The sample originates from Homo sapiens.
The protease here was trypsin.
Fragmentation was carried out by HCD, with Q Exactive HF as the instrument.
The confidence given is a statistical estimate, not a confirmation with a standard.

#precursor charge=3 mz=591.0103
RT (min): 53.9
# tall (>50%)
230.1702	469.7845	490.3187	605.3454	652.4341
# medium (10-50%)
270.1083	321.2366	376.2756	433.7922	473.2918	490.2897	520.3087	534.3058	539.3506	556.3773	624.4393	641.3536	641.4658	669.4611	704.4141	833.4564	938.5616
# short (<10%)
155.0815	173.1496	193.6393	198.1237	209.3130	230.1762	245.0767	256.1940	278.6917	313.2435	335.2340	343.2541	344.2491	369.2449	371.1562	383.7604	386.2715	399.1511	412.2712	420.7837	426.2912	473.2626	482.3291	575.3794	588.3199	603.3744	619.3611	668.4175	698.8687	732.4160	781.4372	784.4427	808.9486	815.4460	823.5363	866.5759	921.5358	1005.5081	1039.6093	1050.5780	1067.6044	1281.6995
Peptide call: (+229.16)-RLGLPGDEVDNK(+229.16) (prob. 99%)
Modified residues: a TMT 6/10/11-plex tag on the N-terminus and a TMT 6/10/11-plex tag on K12 | Chemical formula: C71[13C]8H133N19[15N]2O24 | Theoretical neutral mass: 1770.0041 Da | Explained intensity: 77% | Bonds covered: 10 of 11 | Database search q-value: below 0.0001 | Protein match: DNA-dependent protein kinase catalytic subunit (PRKDC, P78527) | Protein's organism: Homo sapiens | Neutral mass: 1770.009 Da
Ions assigned: {"int(PG)": 155.0815, "b1++": 193.6393, "whole tag": 230.1702, "int(DE)": 245.0767, "int(PGD)": 270.1083, "b3++": 278.6917, "b4++": 335.2340, "y1": 376.2756, "b5++": 383.7604, "b1": 386.2715, "int(PGDE)": 399.1511, "b6++": 412.2712, "b7++": 469.7845, "y2-NH3": 473.2918, "b2-NH3": 482.3291, "y2": 490.3187, "b8++": 534.3058, "b3-NH3": 539.3506, "b3": 556.3773, "y3-NH3": 588.3199, "y3": 605.3454, "b10++": 641.3536, "a4": 641.4658, "b4-NH3": 652.4341, "b4": 669.4611, "y4": 704.4141, "y5-H2O": 815.4460, "b6": 823.5363, "y5": 833.4564, "b7-NH3": 921.5358, "b7": 938.5616, "y7": 1005.5081, "a8": 1039.6093, "b8-NH3": 1050.5780, "b8": 1067.6044, "b10": 1281.6995}